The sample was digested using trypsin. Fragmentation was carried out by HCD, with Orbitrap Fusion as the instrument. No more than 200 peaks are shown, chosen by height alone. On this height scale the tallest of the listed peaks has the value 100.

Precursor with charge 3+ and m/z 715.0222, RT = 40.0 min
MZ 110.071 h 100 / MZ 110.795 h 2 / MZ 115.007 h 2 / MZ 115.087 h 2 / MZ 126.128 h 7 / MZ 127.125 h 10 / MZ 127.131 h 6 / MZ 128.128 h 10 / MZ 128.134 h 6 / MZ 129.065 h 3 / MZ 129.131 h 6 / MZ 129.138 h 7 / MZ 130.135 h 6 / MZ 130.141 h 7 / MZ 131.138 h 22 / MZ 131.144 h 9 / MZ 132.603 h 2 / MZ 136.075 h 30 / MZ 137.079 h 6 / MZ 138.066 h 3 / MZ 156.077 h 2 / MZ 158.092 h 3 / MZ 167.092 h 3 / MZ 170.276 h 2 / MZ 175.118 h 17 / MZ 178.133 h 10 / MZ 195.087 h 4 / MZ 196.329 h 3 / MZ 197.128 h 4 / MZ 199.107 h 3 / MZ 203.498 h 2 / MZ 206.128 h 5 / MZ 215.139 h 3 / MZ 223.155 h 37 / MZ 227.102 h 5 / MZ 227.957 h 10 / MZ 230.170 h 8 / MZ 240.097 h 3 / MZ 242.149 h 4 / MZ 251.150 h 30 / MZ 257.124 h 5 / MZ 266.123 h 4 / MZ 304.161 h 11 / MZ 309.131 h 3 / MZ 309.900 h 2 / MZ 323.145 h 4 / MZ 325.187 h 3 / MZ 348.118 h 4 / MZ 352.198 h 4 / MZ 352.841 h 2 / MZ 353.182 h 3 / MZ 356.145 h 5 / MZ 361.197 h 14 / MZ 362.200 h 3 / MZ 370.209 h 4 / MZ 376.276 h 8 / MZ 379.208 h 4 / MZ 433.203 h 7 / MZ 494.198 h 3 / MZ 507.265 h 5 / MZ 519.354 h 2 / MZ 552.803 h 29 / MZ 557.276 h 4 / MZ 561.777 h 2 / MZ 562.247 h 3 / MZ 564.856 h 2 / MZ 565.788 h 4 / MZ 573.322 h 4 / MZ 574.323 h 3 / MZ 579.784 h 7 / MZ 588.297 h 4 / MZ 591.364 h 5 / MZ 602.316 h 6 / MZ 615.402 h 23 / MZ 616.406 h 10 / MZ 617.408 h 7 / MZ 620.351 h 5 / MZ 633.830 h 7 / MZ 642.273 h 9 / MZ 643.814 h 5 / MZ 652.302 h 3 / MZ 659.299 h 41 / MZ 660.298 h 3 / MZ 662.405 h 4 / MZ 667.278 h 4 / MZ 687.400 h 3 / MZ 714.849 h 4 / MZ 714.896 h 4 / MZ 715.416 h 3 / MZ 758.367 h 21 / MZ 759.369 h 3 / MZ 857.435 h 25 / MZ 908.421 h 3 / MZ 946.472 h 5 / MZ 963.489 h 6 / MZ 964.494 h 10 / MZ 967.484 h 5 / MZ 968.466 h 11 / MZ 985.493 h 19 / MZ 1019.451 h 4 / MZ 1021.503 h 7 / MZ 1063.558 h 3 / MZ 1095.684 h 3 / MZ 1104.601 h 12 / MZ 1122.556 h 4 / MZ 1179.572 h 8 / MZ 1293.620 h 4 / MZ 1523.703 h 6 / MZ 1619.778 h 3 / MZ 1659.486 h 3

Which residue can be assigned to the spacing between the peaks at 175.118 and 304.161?
Gap: 129.043 | Match: glutamate (E) | Residue mass: 129.043

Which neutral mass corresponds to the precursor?
First m/z − 1.00728, then × 3: 2142.045 Da.

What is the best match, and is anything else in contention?
HLQQLTENGHQVVPEEER (99%)

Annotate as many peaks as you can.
{"175.12": "y1", "304.16": "y2", "433.20": "y3", "562.25": "y4", "659.30": "y5", "758.37": "y6", "857.44": "y7", "985.49": "y8", "1122.56": "y9", "561.78": "y9++", "1179.57": "y10", "1293.62": "y11", "1523.70": "y13", "251.15": "b2", "379.21": "b3", "507.27": "b4", "620.35": "b5", "1021.50": "b9", "579.78": "b10++", "643.81": "b11++", "158.09": "y1-NH3", "642.27": "y5-NH3", "967.48": "y8-H2O", "968.47": "y8-NH3", "352.20": "b6-H2O++", "946.47": "b8-H2O", "223.16": "a2", "167.09": "int. GH-CO", "195.09": "int. GH", "197.13": "int. VP", "199.11": "int. PE-CO", "215.14": "int. LT", "227.10": "int. PE", "242.15": "int. LQ", "257.12": "int. QQ", "266.12": "int. HQ", "309.13": "int. NGH", "323.15": "int. GHQ", "356.15": "int. PEE", "370.21": "int. LQQ", "110.07": "imm. H", "126.13": "tag reporter", "127.13": "tag reporter", "127.13": "tag reporter", "128.13": "tag reporter", "128.13": "tag reporter", "129.13": "tag reporter", "129.14": "tag reporter", "130.14": "tag reporter", "130.14": "tag reporter", "131.14": "tag reporter", "131.14": "tag reporter", "660.30": "y5 M+1", "759.37": "y6 M+1"}

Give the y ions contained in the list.
y1, y2, y3, y4, y5, y6, y7, y8, y9, y10, y11 and y13.

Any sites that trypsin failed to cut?
Missed sites: 0.

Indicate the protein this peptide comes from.
Protein Obscurin (Obsc, A8DYP0), residues 3856 to 3873.

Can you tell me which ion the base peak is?
The peak at m/z 110.071 comes from imm. H, that is, the immonium ion of histidine.